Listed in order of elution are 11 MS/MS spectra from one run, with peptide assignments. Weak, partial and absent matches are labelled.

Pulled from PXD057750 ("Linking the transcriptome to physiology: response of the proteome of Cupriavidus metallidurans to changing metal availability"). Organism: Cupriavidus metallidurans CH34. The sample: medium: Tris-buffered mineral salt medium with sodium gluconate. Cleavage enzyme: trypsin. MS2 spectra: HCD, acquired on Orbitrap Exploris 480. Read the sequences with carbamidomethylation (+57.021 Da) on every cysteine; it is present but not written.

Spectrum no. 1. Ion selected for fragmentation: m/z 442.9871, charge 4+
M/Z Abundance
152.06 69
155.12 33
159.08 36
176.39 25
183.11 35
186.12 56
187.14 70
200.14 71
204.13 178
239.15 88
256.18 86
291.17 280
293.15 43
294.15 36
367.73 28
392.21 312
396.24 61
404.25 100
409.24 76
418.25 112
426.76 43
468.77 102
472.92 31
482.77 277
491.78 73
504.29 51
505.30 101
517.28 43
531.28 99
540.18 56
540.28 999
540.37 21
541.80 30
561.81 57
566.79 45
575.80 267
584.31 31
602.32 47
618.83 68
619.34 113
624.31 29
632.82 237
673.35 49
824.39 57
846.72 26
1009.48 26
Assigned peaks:
* 204.13 = y2 +GK
* 291.17 = y3 +S
* 392.21 = y4 +T
* 505.30 = y5 +L
* 619.34 = y6 +N
* 256.18 = b2 +VR
* 367.73 = b7^2
* 418.25 = b8^2 +T
* 482.77 = b9^2 +E
* 540.28 = b10^2 +N[Deamidated]
* 575.80 = b11^2 +A
* 632.82 = b12^2 +N
* 186.12 = y2-18
* 602.32 = y6-17
* 673.35 = y7-17
* 239.15 = b2-17
* 409.24 = b8-18^2
* 531.28 = b10-18^2
* 566.79 = b11-18^2
* 624.31 = b12-17^2
* 159.08 = GT internal
Proposed sequence: VRPRPAGTEN[Deamidated]ANLTSGK (99%)
Molecular formula: C73H125N25O26 | Theoretical neutral mass: 1767.9228 Da | Precursor error: -2.0 ppm | Species: Cupriavidus metallidurans | Neutral mass: 1767.919 Da

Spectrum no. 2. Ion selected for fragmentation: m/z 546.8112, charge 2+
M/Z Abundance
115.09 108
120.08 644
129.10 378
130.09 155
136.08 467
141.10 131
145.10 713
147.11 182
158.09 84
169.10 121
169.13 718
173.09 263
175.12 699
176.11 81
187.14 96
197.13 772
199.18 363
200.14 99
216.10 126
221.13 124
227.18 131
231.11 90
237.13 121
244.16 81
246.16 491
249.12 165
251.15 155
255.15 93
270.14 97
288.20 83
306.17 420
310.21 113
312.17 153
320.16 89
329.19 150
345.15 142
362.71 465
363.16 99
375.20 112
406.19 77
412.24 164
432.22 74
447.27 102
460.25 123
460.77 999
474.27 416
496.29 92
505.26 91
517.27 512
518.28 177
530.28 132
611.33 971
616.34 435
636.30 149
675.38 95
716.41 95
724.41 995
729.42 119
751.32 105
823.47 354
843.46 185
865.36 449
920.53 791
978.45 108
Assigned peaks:
* 175.12 = y1 +R
* 246.16 = y2 +A
* 375.20 = y3 +E
* 474.27 = y4 +V
* 611.33 = y5 +H
* 306.17 = y5^2
* 724.41 = y6 +L
* 362.71 = y6^2
* 823.47 = y7 +V
* 412.24 = y7^2
* 920.53 = y8 +P
* 460.77 = y8^2
* 496.29 = y9^2 +A
* 173.09 = b2 +TA
* 270.14 = b3 +P
* 158.09 = y1-17
* 145.10 = a2
* 141.10 = AP-28 internal
* 169.10 = AP internal
* 169.13 = PV-28 internal
* 197.13 = PV internal
* 237.13 = HV internal
* 251.15 = LH internal
* 310.21 = PVL internal
* 447.27 = PVLH internal
* 675.38 = PVLHVE internal
Proposed sequence: TAPVLHVEAR (99%)
Molecular formula: C48H81N15O14 | Theoretical neutral mass: 1091.6087 Da | Precursor error: -0.8 ppm | Species: Cupriavidus metallidurans | Neutral mass: 1091.608 Da

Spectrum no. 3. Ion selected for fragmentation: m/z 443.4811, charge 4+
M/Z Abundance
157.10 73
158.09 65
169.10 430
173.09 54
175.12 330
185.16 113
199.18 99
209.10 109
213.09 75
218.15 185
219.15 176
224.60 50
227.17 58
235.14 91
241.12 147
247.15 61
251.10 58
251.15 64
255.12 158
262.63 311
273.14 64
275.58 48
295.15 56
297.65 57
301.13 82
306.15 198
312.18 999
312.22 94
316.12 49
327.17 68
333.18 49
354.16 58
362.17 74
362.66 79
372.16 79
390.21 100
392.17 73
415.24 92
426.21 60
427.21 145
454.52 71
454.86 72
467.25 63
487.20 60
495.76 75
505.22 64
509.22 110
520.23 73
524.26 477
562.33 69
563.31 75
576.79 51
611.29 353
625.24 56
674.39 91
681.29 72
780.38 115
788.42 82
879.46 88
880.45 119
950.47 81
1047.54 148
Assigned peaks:
* 175.12 = y1 +R
* 312.18 = y2 +H
* 427.21 = y3 +D
* 524.26 = y4 +P
* 262.63 = y4^2
* 611.29 = y5 +S
* 306.15 = y5^2
* 169.10 = b2 +PA
* 415.24 = b4 +VF
* 390.21 = b8^2
* 467.25 = b10^2 +PG
* 495.76 = b11^2 +G
* 1047.54 = b12 +G
* 158.09 = y1-17
* 295.15 = y2-17
* 213.09 = PD internal
* 219.15 = VF-28 internal
* 247.15 = VF internal
* 251.15 = LH internal
Proposed sequence: PAVFLHGGPGGGISPDHR (99%)
Molecular formula: C79H119N25O22 | Theoretical neutral mass: 1769.8962 Da | Precursor error: -0.5 ppm | Species: Cupriavidus metallidurans | Neutral mass: 1769.895 Da

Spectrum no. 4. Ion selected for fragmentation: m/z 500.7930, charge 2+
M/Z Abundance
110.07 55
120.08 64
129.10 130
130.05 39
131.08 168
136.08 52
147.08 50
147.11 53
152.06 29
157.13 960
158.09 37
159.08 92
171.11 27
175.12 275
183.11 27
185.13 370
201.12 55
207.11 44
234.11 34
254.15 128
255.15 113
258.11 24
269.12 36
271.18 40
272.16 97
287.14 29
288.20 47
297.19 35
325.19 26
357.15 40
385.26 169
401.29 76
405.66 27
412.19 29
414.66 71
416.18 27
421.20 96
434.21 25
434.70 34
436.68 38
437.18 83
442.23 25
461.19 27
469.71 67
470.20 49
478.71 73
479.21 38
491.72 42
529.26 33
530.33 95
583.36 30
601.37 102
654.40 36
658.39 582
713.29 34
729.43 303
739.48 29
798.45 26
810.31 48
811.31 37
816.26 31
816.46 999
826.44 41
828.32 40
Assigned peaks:
* 175.12 = y1 +R
* 288.20 = y2 +I
* 401.29 = y3 +I
* 530.33 = y4 +E
* 601.37 = y5 +A
* 658.39 = y6 +G
* 729.43 = y7 +A
* 816.46 = y8 +S
* 185.13 = b2 +AL
* 272.16 = b3 +S
* 158.09 = y1-17
* 271.18 = y2-17
* 583.36 = y5-18
* 798.45 = y8-18
* 254.15 = b3-18
* 325.19 = b4-18
* 157.13 = a2
* 131.08 = SA-28 internal
* 159.08 = SA internal
* 183.11 = LS-18 internal
* 201.12 = LS internal
* 258.11 = GAE internal
* 287.14 = SAGA internal
Proposed sequence: ALSAGAEIIR (99%)
Molecular formula: C43H77N13O14 | Theoretical neutral mass: 999.5713 Da | Precursor error: +0.2 ppm | Species: Cupriavidus metallidurans | Neutral mass: 999.571 Da

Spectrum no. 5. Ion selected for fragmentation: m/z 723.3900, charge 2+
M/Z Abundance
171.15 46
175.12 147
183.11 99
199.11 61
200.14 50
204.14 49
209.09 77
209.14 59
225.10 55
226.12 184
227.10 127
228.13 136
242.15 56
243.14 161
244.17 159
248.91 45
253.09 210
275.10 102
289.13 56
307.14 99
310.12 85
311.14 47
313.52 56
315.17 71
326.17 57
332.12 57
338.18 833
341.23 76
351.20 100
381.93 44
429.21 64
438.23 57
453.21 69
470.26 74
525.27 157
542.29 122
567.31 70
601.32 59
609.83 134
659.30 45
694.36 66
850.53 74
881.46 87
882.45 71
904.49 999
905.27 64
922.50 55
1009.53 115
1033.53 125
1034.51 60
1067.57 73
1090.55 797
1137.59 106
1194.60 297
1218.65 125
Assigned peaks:
* 175.12 = y1 +R
* 338.18 = y2 +Y
* 453.21 = y3 +D
* 694.36 = y5 +QL
* 904.49 = y7 +PI
* 1033.53 = y8 +E
* 1090.55 = y9 +G
* 1218.65 = y10 +K
* 609.83 = y10^2
* 228.13 = b2 +IN
* 542.29 = b5 +KGE
* 601.32 = y10-17^2
* 525.27 = b5-17
* 200.14 = a2
* 199.11 = EP-28 internal
* 209.09 = EP-18 internal
* 227.10 = EP internal
* 242.15 = IQ internal
* 243.14 = NK internal
* 429.21 = NKGE internal
* 470.26 = IQLD internal
* 567.31 = PIQLD internal
Proposed sequence: INKGEPIQLDYR (99%)
Molecular formula: C64H104N18O20 | Theoretical neutral mass: 1444.7674 Da | Precursor error: -1.4 ppm | Species: Cupriavidus metallidurans | Neutral mass: 1444.765 Da

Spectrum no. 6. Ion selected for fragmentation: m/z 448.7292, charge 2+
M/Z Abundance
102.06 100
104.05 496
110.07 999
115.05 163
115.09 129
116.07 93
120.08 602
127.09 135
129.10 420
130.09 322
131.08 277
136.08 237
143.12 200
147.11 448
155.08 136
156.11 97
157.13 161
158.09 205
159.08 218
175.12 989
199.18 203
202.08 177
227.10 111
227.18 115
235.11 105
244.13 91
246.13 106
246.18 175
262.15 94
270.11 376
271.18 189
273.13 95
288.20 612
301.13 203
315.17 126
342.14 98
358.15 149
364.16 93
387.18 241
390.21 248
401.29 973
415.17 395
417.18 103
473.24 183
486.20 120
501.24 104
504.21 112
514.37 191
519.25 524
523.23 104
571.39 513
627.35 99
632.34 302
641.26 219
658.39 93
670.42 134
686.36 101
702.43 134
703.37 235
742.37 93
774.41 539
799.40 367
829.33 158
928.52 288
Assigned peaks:
* 147.11 = y1 +K
* 246.18 = y2 +V
* 627.35 = y5 +FSF
* 742.37 = y6 +D
* 799.40 = y7 +G
* 155.08 = b2 +PG
* 270.11 = b3 +D
* 417.18 = b4 +F
* 504.21 = b5 +S
* 129.10 = y1-18
* 130.09 = y1-17
* 486.20 = b5-18
* 127.09 = a2
* 120.08 = immonium F
Proposed sequence: PGDFSFVK (99%)
Molecular formula: C43H61N9O12 | Theoretical neutral mass: 895.4440 Da | Precursor error: -0.1 ppm | Species: Cupriavidus metallidurans | Neutral mass: 895.444 Da

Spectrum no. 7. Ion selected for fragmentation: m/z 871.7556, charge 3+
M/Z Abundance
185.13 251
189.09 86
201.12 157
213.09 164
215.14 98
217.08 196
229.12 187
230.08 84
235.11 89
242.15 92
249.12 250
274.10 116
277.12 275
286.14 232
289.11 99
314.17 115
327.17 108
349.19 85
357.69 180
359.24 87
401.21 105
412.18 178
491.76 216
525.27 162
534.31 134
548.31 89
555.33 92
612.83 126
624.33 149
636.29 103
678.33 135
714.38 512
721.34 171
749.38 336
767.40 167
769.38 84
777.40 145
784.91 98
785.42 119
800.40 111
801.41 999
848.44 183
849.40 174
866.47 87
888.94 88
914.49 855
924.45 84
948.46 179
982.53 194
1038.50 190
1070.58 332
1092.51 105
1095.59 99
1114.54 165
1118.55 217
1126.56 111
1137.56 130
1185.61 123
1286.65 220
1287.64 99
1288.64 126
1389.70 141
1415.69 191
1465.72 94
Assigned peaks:
* 721.34 = y7
* 849.40 = y8 +Q
* 948.46 = y9 +V
* 1118.55 = y11 +GL
* 412.18 = b4
* 525.27 = b5 +I
* 624.33 = b6 +V
* 1092.51 = y21-17^2
Proposed sequence: NPEAIVPYSYAGTMGLVQGESMAAR with an M+1 precursor (90%)
Molecular formula: C113H178N30O37S2 | Theoretical neutral mass: 2611.2411 Da | Species: Cupriavidus metallidurans | Neutral mass: 2612.245 Da (M+1 peak)

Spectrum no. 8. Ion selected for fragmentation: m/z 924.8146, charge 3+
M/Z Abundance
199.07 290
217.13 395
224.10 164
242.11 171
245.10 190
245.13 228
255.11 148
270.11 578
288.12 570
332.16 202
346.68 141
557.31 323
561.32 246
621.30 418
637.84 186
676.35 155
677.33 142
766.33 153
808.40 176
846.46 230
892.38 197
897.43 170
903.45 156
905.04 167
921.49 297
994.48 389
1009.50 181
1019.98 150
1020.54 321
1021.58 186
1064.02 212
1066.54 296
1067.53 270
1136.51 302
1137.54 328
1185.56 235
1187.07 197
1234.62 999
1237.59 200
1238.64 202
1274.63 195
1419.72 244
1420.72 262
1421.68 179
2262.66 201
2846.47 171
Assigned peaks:
* 621.30 = y5
* 897.43 = y7 +FE
* 994.48 = y8 +P
* 808.40 = b7
* 921.49 = b8 +I
* 1020.54 = b9 +V
* 557.31 = y5-64
* 1274.63 = b12-18
* 637.84 = b12-18^2
* 1067.53 = b20-17^2
Proposed sequence: VVGWQHTIVGQSIITGTPFEPMM[Oxidation]VK with an M+1 precursor (50%); or VVGWQHTIVGQSIITGTPFEPM[Oxidation]MVK with an M+1 precursor (40%)
Species: Cupriavidus metallidurans | Neutral mass: 2771.422 Da (M+1 peak)

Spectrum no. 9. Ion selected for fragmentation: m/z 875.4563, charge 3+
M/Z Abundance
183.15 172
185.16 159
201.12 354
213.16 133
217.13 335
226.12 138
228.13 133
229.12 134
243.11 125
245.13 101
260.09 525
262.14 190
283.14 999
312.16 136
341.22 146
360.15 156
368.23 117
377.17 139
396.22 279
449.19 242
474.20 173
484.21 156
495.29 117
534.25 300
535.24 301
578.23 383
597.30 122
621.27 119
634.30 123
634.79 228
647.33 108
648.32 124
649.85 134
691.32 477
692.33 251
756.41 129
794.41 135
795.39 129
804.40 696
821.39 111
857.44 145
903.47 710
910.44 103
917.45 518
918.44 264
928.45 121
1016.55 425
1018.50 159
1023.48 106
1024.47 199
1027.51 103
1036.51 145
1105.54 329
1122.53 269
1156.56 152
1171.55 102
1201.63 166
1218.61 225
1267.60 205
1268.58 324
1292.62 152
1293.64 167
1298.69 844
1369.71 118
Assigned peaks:
* 449.19 = y3 +NCR
* 578.23 = y4 +E
* 691.32 = y5 +L
* 804.40 = y6 +L
* 903.47 = y7 +V
* 1016.55 = y8 +I
* 1201.63 = y10 +GQ
* 1298.69 = y11 +P
* 649.85 = y11^2
* 1369.71 = y12 +A
* 213.16 = b2 +LV
* 341.22 = b3 +Q
* 756.41 = b6 +NW[Oxidation]V
* 928.45 = b8 +DG
* 1027.51 = b9 +V
* 1156.56 = b10 +E
* 910.44 = b8-18
* 185.16 = a2
* 226.12 = APG internal
* 283.14 = PGQ internal
* 396.22 = PGQI internal
* 474.20 = W[Oxidation]VDG internal
* 495.29 = PGQIV internal
Proposed sequence: LVQNW[Oxidation]VDGVEVAPGQIVLLENCR (70%)
Neutral mass: 2623.347 Da

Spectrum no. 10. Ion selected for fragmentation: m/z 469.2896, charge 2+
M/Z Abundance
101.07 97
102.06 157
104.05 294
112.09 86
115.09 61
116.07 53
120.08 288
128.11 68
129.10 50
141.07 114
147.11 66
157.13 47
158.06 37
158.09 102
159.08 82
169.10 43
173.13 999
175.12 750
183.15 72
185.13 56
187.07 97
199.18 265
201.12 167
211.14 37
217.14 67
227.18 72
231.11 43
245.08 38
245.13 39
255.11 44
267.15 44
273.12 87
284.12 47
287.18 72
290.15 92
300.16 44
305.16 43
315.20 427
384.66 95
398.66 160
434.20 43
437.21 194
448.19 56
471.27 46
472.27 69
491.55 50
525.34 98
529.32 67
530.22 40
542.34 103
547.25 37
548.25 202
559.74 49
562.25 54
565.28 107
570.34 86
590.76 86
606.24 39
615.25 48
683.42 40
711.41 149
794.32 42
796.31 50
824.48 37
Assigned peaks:
* 147.11 = y1 +K
* 315.20 = y3 +PA
* 525.34 = y5 +PI
* 711.41 = y7 +GE
* 824.48 = y8 +L
* 227.18 = b2 +IL
* 129.10 = y1-18
* 201.12 = y2-17
* 199.18 = a2
* 102.06 = immonium E
Proposed sequence: ILGEPIPAK (98%)
Molecular formula: C44H76N10O12 | Theoretical neutral mass: 936.5644 Da | Precursor error: +0.2 ppm | Species: Cupriavidus metallidurans | Neutral mass: 936.565 Da

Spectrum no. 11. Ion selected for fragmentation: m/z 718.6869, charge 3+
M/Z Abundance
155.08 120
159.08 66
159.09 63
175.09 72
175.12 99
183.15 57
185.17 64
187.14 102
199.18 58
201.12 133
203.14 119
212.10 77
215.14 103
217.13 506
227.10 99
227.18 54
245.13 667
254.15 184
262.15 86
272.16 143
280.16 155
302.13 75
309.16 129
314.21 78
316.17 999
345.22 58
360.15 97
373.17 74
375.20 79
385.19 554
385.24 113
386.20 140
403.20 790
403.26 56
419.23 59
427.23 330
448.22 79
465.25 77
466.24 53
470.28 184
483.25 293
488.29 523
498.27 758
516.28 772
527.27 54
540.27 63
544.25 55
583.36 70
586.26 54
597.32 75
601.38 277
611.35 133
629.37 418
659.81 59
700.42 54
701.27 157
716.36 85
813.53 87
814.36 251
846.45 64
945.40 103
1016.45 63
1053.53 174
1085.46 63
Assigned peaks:
* 386.20 = y4
* 483.25 = y5 +P
* 540.27 = y6 +G
* 245.13 = b2 +PF
* 360.15 = b3 +D
* 701.27 = b6 +PDE
* 814.36 = b7 +L
* 945.40 = b8 +M
* 1016.45 = b9 +A
* 1085.46 = b10-18
* 217.13 = a2
* 302.13 = SVD internal
* 309.16 = PPN internal
* 316.17 = LMA internal
* 373.17 = ASVD internal
* 586.26 = PDELM internal
Proposed sequence: PFDPDELMASVDALLGPPNVG (90%)
Molecular formula: C96H148N22O32S | Theoretical neutral mass: 2153.0351 Da | Precursor error: +1.8 ppm | Species: Cupriavidus metallidurans | Neutral mass: 2153.039 Da